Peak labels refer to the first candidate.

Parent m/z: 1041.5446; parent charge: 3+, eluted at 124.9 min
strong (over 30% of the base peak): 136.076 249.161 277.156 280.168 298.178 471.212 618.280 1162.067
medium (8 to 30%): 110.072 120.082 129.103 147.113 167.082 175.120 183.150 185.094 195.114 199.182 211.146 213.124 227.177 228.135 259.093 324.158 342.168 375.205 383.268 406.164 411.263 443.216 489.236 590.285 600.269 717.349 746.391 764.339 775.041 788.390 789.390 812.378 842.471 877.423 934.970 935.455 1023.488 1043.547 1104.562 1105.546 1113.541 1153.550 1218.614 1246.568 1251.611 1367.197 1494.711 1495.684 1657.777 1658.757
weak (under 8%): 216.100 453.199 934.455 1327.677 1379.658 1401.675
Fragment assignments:
immonium F	120.082
y1-H2O	129.103
immonium Y	136.076
y1	147.113
a2	249.161
b2	277.156
int. IPS-H2O	280.168
int. IPS	298.178
int. EEF	406.164
int. LIPS	411.263
y19²⁺	1113.541
y20-NH3²⁺	1153.550
y20²⁺	1162.067
y21²⁺	1218.614
y10-NH3	1251.611
y24²⁺	1367.197
y12-NH3	1494.711
Matches:
1. YLIPSIIPPSQSSIDKDKETINEEFMK (60%)
2. something else (40%)
Neutral mass: 3121.612 Da

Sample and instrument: The sample under study is from Candida albicans. Sample details: material: isolated mitochondria; extract: FASP trypsin digest. The protein sample was treated with trypsin for digestion. Setup: LTQ Orbitrap Elite, HCD.